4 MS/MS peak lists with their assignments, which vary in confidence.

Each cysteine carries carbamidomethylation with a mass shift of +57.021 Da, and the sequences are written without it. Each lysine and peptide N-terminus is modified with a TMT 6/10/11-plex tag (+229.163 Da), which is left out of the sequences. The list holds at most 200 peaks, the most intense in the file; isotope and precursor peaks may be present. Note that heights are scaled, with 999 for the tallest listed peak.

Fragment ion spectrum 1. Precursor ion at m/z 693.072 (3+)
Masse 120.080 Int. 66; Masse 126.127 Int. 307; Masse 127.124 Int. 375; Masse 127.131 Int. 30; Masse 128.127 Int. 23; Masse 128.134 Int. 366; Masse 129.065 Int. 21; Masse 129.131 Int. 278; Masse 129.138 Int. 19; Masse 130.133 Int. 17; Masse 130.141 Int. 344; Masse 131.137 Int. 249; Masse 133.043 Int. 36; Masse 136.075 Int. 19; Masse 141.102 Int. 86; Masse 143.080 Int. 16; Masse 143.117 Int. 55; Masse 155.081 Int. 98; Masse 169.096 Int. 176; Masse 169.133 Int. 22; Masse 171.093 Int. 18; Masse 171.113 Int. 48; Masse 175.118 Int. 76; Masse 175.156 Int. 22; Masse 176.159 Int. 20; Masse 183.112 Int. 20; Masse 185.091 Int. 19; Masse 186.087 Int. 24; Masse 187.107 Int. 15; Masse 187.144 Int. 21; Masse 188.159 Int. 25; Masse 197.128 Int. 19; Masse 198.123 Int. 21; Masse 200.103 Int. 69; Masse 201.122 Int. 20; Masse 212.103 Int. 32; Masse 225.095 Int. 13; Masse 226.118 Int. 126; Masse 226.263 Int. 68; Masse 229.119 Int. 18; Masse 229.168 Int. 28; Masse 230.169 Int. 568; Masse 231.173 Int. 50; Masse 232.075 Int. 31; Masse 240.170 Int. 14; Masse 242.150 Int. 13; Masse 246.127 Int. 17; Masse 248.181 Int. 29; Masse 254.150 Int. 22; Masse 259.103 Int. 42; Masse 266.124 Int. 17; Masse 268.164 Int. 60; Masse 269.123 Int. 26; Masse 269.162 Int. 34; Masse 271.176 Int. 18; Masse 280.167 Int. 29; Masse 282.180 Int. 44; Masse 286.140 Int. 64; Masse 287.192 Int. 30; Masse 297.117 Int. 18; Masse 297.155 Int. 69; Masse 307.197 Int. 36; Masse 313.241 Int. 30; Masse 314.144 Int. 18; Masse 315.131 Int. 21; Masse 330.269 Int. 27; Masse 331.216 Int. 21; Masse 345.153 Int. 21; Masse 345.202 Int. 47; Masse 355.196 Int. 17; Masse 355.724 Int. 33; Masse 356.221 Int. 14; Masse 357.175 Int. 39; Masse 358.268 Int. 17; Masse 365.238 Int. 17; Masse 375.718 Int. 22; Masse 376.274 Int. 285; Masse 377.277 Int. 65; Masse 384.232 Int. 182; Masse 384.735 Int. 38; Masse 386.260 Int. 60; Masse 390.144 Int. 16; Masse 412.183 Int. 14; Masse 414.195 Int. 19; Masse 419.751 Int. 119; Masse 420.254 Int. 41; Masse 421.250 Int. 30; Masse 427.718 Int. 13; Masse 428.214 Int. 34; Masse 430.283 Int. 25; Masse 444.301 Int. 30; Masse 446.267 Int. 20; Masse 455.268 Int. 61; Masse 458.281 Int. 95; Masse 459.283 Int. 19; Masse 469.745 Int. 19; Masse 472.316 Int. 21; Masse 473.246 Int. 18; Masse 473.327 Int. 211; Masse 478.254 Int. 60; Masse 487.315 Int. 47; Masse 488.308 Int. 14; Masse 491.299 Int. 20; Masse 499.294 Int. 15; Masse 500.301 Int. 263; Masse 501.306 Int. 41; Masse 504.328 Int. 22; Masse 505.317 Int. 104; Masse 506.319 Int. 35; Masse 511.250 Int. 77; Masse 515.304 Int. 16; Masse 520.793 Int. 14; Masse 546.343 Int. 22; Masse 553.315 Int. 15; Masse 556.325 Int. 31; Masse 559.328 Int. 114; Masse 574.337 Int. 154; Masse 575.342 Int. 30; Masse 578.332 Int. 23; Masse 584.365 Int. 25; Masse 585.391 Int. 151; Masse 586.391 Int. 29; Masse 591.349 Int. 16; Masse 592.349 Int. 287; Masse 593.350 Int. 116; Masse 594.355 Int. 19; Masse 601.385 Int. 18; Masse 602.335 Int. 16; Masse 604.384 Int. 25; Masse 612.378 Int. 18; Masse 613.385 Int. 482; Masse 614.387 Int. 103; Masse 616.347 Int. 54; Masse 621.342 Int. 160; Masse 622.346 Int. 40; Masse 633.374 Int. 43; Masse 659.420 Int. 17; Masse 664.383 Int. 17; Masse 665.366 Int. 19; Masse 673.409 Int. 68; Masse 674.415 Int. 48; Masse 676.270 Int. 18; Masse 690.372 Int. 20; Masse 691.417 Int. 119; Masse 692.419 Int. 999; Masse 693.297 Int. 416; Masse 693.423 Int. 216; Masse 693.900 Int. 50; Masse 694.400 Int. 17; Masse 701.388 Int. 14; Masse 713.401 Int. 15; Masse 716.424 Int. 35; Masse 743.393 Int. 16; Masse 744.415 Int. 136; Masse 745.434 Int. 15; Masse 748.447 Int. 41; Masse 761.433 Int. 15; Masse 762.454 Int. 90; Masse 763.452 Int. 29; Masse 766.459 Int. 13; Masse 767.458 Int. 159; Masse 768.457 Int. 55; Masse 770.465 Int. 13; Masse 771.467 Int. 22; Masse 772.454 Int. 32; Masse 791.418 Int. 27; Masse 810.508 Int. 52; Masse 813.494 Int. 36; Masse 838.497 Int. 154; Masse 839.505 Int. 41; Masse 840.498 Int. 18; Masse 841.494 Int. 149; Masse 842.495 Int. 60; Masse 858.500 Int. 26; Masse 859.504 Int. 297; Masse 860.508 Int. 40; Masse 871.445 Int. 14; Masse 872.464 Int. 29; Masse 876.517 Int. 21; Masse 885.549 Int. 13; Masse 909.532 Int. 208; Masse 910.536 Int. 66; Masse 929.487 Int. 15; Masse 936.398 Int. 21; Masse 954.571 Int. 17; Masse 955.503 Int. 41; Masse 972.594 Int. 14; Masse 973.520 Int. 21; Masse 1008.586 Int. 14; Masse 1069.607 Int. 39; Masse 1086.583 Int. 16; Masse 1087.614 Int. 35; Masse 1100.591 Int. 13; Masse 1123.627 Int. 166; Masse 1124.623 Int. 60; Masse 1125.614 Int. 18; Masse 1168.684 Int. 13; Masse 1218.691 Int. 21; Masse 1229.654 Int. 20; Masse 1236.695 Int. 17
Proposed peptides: no peptide assigned
Neutral mass: 2076.194 Da

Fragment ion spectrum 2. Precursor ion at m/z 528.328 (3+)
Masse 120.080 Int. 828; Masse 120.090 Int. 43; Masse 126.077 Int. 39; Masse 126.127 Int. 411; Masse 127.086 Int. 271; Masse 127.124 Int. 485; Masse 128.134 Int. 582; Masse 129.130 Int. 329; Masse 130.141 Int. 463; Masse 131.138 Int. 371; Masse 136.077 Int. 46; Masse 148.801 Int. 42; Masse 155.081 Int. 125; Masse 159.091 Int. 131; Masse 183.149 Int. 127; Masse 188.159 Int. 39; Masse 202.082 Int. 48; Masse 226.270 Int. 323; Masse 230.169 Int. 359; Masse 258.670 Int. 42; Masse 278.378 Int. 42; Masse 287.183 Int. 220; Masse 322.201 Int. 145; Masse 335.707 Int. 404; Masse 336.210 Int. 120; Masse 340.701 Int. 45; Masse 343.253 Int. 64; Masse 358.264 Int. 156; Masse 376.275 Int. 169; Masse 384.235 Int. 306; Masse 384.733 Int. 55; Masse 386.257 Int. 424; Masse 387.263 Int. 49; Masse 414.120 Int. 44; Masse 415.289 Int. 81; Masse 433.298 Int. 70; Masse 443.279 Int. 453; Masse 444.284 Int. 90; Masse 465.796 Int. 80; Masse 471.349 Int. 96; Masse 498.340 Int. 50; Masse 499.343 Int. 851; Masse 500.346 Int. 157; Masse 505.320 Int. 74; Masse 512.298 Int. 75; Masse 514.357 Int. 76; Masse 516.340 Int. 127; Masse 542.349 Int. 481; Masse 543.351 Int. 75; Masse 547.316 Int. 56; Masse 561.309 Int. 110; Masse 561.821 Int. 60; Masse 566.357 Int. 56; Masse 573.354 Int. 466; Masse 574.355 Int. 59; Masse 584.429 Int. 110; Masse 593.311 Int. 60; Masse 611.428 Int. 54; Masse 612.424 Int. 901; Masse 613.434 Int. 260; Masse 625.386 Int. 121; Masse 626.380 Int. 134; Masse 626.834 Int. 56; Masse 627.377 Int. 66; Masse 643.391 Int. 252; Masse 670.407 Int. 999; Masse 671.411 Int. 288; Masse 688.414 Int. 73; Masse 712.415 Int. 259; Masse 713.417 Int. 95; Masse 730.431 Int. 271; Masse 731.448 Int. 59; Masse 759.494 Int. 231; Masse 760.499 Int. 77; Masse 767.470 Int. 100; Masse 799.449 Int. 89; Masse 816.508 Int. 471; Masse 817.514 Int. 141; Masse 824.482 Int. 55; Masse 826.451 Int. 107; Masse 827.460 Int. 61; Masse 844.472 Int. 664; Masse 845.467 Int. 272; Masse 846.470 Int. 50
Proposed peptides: {"GVLLFGPPGT[-18.0106]GK": "90%"}
Elemental formula: C70[13C]8H125N15[15N]2O17 | Protein: 26S proteasome regulatory subunit 7 (PSMC2, P35998) | Neutral mass: 1581.962 Da
What each peak is: immonium F = 120.080 | reporter ion = 126.127 | int GP-CO = 127.086 | reporter ion = 127.124 | reporter ion = 128.134 | reporter ion = 129.130 | reporter ion = 130.141 | reporter ion = 131.138 | int GP = 155.081 | whole tag = 230.169 | y3 2+ = 258.670 | y4 2+ = 287.183 | y5 2+ = 335.707 | y5 2+ M+1 = 336.210 | a2 = 358.264 | y1 = 376.275 | y6 2+ = 384.235 | y6 2+ M+1 = 384.733 | b2 = 386.257 | b2 M+1 = 387.263 | y2 = 433.298 | a3 = 471.349 | b3 = 499.343 | b3 M+1 = 500.346 | y3 = 516.340 | y4 = 573.354 | y4 M+1 = 574.355 | a4 = 584.429 | b4 = 612.424 | y5 = 670.407 | y5 M+1 = 671.411 | b5 = 759.494 | b5 M+1 = 760.499 | y6 = 767.470 | b6 = 816.508 | b6 M+1 = 817.514 | y7 = 824.482

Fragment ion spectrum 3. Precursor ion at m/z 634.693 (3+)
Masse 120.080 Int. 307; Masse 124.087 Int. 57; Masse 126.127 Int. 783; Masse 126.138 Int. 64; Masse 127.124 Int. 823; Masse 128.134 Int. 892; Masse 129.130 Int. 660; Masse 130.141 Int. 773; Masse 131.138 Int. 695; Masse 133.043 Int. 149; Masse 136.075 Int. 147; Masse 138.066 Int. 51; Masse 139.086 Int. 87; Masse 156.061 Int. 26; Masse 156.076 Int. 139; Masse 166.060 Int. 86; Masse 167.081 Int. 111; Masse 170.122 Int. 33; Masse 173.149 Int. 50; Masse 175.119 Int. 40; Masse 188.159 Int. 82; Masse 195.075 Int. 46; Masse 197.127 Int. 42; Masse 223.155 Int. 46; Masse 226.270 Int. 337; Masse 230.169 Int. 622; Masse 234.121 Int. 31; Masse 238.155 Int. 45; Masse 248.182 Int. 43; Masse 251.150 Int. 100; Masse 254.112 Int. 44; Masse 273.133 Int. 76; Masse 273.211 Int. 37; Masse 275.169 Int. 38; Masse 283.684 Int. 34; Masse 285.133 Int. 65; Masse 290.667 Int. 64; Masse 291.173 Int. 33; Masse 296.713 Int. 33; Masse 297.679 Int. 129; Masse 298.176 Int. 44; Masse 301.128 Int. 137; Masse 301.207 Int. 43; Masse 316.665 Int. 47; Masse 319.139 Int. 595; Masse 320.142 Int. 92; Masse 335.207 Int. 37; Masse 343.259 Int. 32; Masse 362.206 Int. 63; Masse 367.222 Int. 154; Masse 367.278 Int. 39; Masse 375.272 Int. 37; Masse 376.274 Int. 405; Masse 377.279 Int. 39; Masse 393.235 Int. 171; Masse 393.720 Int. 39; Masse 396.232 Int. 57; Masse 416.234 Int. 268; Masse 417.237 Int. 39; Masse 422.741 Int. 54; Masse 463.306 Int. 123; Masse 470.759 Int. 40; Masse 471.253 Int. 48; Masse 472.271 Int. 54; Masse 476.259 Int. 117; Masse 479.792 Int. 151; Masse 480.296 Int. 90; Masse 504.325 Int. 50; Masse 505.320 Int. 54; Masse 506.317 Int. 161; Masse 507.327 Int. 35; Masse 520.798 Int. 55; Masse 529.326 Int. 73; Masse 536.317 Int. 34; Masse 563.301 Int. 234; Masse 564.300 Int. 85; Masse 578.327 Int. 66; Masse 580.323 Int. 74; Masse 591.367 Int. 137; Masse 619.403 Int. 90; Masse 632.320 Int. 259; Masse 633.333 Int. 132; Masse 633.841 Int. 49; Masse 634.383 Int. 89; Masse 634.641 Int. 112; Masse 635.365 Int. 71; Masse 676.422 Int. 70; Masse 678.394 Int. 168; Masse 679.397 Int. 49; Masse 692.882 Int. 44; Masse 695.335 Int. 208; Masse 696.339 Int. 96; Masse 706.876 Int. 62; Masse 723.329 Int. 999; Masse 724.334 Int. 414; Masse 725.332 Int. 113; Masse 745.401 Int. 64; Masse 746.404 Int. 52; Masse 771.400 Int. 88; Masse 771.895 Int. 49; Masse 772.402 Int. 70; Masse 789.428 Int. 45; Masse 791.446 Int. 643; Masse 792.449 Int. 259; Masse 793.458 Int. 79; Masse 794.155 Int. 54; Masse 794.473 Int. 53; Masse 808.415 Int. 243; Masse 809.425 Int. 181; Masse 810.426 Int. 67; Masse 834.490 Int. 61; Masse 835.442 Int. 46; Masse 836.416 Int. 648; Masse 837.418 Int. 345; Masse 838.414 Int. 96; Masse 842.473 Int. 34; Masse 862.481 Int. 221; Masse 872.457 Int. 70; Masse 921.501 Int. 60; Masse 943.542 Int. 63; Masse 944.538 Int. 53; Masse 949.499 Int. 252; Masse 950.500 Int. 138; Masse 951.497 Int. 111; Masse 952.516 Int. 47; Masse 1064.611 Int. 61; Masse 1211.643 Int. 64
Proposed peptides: {"YLLGDAPVS[-18.0106]PSSQK": "85%"}
Elemental formula: C81[13C]8H142N18[15N]2O25 | Protein: Telomeric repeat-binding factor 2-interacting protein 1 (TERF2IP, Q9NYB0) | Neutral mass: 1901.057 Da
What each peak is: reporter ion = 126.127 | reporter ion = 127.124 | reporter ion = 128.134 | reporter ion = 129.130 | reporter ion = 130.141 | reporter ion = 131.138 | immonium Y = 136.075 | whole tag = 230.169 | int S[-18.0106]PS = 254.112 | y1 = 376.274 | y1 M+1 = 377.279 | b1 = 393.235 | y6 2+ = 422.741 | y7 2+ = 472.271 | y2 = 504.325 | b2 = 506.317 | y8 2+ = 520.798 | y3 = 591.367 | b3 = 619.403 | b4 = 676.422 | y4 = 678.394 | y4 M+1 = 679.397 | b5 = 791.446 | b5 M+1 = 792.449 | b5 M+2 = 793.458 | a6 = 834.490 | b6 = 862.481 | y7 = 943.542 | y7 M+1 = 944.538

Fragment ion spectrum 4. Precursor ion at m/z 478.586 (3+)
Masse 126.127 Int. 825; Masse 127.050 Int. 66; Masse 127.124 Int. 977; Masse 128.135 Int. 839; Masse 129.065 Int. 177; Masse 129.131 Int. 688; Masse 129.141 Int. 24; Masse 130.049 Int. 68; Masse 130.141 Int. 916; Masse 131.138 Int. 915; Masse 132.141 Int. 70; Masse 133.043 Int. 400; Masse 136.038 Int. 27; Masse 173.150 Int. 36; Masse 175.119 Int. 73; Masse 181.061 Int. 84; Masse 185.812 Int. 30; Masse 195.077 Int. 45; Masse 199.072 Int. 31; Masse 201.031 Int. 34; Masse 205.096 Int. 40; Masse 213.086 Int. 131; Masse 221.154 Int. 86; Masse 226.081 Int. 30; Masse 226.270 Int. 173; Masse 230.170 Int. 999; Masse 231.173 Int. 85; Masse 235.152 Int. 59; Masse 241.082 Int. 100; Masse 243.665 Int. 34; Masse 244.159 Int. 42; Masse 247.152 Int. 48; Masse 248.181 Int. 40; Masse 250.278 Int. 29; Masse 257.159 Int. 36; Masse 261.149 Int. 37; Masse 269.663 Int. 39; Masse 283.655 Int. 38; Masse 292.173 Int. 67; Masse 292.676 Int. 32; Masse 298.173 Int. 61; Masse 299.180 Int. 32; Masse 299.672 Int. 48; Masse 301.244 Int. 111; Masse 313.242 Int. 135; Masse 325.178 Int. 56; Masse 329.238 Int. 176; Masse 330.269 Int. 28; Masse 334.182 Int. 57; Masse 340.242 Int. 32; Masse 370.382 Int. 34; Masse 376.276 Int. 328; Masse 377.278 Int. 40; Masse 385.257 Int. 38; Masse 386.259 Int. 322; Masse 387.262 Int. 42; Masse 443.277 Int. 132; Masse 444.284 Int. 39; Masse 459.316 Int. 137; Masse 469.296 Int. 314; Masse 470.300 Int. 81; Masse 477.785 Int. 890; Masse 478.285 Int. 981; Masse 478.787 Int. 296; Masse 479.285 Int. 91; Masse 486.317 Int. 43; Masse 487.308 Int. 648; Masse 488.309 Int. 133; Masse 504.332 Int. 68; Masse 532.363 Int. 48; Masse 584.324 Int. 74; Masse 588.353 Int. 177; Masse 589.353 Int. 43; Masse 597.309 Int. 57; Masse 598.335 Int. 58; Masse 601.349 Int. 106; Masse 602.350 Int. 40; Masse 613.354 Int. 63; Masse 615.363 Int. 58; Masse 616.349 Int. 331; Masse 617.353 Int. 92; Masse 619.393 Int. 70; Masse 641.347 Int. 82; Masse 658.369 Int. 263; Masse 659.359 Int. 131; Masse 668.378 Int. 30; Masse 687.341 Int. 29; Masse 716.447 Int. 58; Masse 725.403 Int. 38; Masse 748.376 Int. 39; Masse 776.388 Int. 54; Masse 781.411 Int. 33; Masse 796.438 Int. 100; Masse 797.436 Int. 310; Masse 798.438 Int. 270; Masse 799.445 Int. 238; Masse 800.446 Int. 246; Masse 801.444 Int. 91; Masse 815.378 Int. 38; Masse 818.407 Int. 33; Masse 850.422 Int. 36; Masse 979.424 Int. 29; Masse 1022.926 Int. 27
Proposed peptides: {"VGTECGN[-17.0265]QK": "75%"}
Neutral mass: 1432.736 Da
What each peak is: reporter ion = 126.127 | reporter ion = 127.124 | reporter ion = 128.135 | reporter ion = 129.131 | reporter ion = 129.141 | reporter ion = 130.141 | reporter ion = 131.138 | reporter ion M+1 = 132.141 | immonium C(cam) = 133.043 | whole tag = 230.170 | whole tag M+1 = 231.173 | y2-NH3 2+ = 244.159 | a1 = 301.244 | b1 = 329.238 | y1 = 376.276 | y1 M+1 = 377.278 | b2 = 386.259 | b2 M+1 = 387.262 | a3 = 459.316 | b3-H2O = 469.296 | b3-H2O M+1 = 470.300 | b3 = 487.308 | b3 M+1 = 488.309 | y2 = 504.332 | y3-NH3 = 584.324 | a4 = 588.353 | a4 M+1 = 589.353 | b4-H2O = 598.335 | y3 = 601.349 | y3 M+1 = 602.350 | b4 = 616.349 | b4 M+1 = 617.353 | y4-NH3 = 641.347 | y4 = 658.369 | b5 = 776.388 | y5 = 818.407

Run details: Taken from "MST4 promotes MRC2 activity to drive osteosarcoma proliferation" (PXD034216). This sample is of Homo sapiens origin. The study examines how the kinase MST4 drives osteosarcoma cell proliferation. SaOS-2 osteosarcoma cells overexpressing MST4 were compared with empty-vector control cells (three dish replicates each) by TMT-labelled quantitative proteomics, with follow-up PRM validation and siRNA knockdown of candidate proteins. Conditions of this sample: strain: SaOS-2; material: osteosarcoma cells; tmt mix: MST4 overexpression and empty vector control, three replicates each. The protease here was trypsin. Peptides were fragmented with HCD and the spectra were recorded on Orbitrap Fusion.